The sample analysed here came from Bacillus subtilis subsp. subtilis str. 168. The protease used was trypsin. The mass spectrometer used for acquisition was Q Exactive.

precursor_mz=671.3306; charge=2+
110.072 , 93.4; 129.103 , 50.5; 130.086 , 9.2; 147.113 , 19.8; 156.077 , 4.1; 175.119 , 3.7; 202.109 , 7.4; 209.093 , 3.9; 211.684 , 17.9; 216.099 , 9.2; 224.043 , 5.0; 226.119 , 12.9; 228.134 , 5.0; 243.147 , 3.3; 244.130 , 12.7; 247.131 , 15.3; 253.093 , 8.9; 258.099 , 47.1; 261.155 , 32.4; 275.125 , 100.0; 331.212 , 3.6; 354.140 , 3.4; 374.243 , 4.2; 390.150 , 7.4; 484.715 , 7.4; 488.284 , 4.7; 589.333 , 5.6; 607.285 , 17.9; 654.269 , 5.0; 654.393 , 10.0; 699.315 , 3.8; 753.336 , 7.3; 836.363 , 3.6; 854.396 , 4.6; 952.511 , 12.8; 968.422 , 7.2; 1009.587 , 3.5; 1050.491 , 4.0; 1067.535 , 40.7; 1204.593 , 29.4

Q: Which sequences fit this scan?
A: HHN[Deamidated]TYVTNLNK
Certainty: 99%
Could also be: none found

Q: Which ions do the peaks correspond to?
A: 275.125: b2+, 110.072: immonium H, 129.103: y1-H2O+, 1067.535: y9+, 261.155: y2+, 1204.593: y10+, 147.113: y1+, 247.131: a2+, 952.511: y8+, 244.130: y2-NH3+, 130.086: y1-NH3+, 216.099: internal-TN, 253.093: internal-HN[Deamidated], 390.150: b3+, 484.715: b8++, 753.336: b6+, 968.422: b8+, 589.333: y5+, 654.269: b5+, 228.134: internal-NL, 488.284: y4+, 374.243: y3+, 836.363: b7-H2O+, 354.140: internal-HN[Deamidated]T, 243.147: y2-H2O+

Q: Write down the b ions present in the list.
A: b2, b3, b5, b6 and b8.

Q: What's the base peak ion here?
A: Ion: b2+. m/z: 275.125. Corresponds to the first 2 residues (HH), charge 1+.

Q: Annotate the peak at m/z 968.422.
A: m/z 968.422 is labelled b8+, which refers to the first 8 residues (HHNTYVTN), charge 1+.

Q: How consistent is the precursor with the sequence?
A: The deviation from the calculated m/z of 671.3309 is -0.5 ppm.